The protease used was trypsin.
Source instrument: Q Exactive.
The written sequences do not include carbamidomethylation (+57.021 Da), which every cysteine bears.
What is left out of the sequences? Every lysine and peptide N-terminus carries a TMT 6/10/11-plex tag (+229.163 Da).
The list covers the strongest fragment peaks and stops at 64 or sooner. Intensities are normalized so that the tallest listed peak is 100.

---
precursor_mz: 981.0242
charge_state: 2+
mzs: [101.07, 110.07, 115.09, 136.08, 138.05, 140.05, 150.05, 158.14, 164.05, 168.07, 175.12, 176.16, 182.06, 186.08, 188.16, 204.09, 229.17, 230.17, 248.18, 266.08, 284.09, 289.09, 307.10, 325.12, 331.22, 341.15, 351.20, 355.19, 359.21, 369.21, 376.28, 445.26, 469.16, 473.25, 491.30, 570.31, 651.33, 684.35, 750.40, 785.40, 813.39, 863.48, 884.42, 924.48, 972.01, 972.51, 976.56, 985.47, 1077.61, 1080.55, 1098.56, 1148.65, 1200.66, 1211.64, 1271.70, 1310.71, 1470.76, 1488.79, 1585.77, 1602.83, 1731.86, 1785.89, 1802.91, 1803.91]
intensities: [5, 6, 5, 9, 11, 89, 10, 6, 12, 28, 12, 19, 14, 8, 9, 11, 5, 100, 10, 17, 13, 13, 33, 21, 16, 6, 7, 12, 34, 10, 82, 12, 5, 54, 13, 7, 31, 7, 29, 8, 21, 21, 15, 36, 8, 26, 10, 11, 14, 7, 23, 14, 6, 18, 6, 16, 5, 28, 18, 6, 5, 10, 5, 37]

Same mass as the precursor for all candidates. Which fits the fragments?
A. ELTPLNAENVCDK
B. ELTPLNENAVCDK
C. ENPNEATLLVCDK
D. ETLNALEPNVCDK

Pick C, ENPNEATLLVCDK.

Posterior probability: 99%
Peaks accounted for: 230.17 -> cleaved tag, 331.22 -> a1, 341.15 -> internal PNE, 359.21 -> b1, 376.28 -> y1, 445.26 -> a2, 473.25 -> b2, 491.30 -> y2, 570.31 -> b3, 651.33 -> y3, 684.35 -> b4, 750.40 -> y4, 785.40 -> a5, 813.39 -> b5, 863.48 -> y5, 884.42 -> b6, 972.01 -> precursor-H2O++, 972.51 -> precursor-NH3++, 976.56 -> y6, 985.47 -> b7, 1077.61 -> y7, 1080.55 -> b8-H2O, 1098.56 -> b8, 1148.65 -> y8, 1211.64 -> b9, 1310.71 -> b10, 1488.79 -> y11, 1585.77 -> b12, 1602.83 -> y12